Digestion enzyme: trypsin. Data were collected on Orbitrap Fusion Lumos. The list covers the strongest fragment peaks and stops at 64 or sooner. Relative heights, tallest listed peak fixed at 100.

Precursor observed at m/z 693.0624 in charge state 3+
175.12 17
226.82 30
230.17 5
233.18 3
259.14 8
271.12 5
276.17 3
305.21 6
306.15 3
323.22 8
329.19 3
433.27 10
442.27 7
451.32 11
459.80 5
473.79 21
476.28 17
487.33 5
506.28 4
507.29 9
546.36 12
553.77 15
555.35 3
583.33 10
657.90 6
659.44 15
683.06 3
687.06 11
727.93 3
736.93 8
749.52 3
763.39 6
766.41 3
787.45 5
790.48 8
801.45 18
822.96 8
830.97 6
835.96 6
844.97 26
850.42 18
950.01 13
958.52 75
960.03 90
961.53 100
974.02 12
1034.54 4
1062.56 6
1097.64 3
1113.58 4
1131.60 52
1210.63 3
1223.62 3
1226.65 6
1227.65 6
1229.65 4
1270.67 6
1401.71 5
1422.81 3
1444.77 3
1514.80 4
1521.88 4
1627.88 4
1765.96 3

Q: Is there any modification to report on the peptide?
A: Yes. Reportable: a TMTpro tag on the N-terminus.

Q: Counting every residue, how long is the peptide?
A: Length: 16 residues.

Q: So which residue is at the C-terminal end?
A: Residue: arginine (R).

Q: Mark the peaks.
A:
1131.60: y11
844.97: b13^2+
473.79: b5^2+
801.45: b12^2+
850.42: y8
175.12: y1
476.28: y4
659.44: b3
546.36: b2
687.06: precursor-H2O^3+
433.27: b1
790.48: b4
736.93: b11^2+
822.96: y15^2+
259.14: y2-NH3
835.96: b13-H2O^2+
763.39: y7
657.90: b9^2+
1270.67: y12-NH3
305.21: whole tag
1401.71: y13-NH3
1113.58: y11-H2O
1034.54: y10
1627.88: y15-NH3
1514.80: y14-NH3
1097.64: b7-NH3
766.41: y14^2+
727.93: b11-H2O^2+
276.17: y2

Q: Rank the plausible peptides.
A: (tmtpro)-QLLMRPAISASESITR (99%)

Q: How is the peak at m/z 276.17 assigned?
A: That peak, m/z 276.17, is y2: the last 2 residues (TR), charge 1+.

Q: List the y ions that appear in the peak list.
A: y1, y2, y4, y7, y8, y10, y11, y14 and y15.